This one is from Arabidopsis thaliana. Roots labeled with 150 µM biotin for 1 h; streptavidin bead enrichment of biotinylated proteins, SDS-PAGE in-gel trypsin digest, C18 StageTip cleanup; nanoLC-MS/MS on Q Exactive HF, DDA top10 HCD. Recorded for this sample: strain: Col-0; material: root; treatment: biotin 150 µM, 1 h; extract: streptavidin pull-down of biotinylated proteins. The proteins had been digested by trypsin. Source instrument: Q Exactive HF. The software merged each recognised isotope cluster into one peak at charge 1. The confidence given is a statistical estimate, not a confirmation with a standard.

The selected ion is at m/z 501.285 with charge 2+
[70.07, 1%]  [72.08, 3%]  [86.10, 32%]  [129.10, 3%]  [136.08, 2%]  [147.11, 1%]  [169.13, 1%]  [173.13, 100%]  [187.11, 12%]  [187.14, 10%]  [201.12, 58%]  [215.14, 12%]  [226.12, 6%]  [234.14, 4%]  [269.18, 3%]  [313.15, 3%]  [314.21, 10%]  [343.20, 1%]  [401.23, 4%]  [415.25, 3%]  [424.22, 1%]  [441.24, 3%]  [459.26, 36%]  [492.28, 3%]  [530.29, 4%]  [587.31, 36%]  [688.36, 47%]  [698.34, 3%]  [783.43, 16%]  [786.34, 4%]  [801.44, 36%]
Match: SILTGAPQSK
ID confidence: very strong, 99%
Mods: none | Matched intensity: 94% | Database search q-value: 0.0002 | Precursor neutral mass: 1000.555 Da | Order not shown by the fragments: S1-I2, P7-Q8
Peak annotations:
m/z 147.11: y1
m/z 234.14: y2
m/z 459.26: y4
m/z 530.29: y5
m/z 587.31: y6
m/z 688.36: y7
m/z 801.44: y8
m/z 401.23: y8++
m/z 201.12: b2
m/z 314.21: b3
m/z 415.25: b4
m/z 129.10: y1-H2O
m/z 441.24: y4-H2O
m/z 783.43: y8-H2O
m/z 173.13: a2
m/z 492.28: precursor-H2O++
m/z 187.14: internal LT-CO
m/z 215.14: internal LT
m/z 226.12: internal PQ
m/z 313.15: internal PQS
m/z 343.20: internal LTGA
m/z 70.07: immonium P
m/z 86.10: immonium L/I